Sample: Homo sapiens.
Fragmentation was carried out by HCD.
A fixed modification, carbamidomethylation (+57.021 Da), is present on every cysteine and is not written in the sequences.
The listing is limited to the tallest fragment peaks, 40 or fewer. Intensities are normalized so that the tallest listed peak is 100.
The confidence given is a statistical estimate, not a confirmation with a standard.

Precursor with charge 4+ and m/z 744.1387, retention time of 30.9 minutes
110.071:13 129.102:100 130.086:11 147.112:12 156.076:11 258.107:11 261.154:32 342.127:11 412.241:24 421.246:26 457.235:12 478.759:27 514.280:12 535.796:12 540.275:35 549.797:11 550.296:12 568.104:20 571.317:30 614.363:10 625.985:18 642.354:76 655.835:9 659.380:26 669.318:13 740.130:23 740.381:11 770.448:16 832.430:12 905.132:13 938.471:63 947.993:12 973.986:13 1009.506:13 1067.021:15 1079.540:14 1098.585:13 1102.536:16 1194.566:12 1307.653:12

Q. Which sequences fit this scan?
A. RDVSLAKADAAPDEKVLDSGFREIENK
Estimated probability: 99%

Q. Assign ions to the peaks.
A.
| m/z | ion |
|---|---|
| 129.102 | y1-18 |
| 130.086 | y1-17 |
| 147.112 | y1 |
| 258.107 | internal ADA |
| 261.154 | y2 |
| 342.127 | internal PDE |
| 412.241 | b8-18^2 |
| 421.246 | b8^2 |
| 478.759 | b9^2 |
| 514.280 | b10^2 |
| 540.275 | y9^2 |
| 549.797 | b11^2 |
| 550.296 | b11^2 iso1 |
| 571.317 | b5 |
| 614.363 | a6 |
| 625.985 | y16^3 |
| 642.354 | b6 |
| 655.835 | b13^2 |
| 770.448 | b7 |
| 832.430 | y14^2 |
| 905.132 | b25^3 |
| 938.471 | y16^2 |
| 947.993 | b18^2 |
| 973.986 | y17^2 |
| 1009.506 | y18^2 |
| 1067.021 | y19^2 |
| 1079.540 | y9 |
| 1098.585 | b11 |
| 1102.536 | y20^2 |
| 1194.566 | y10 |
| 1307.653 | y11 |

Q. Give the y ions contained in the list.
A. y1, y2, y9, y10, y11, y14, y16, y17, y18, y19 and y20.

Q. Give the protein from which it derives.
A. Polymeric immunoglobulin receptor (PIGR, P01833), residues 571 to 597.

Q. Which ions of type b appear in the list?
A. b5, b6, b7, b8, b9, b10, b11, b13, b18 and b25.

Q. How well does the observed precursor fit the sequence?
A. The error is +1.8 ppm relative to the theoretical m/z of 744.1374.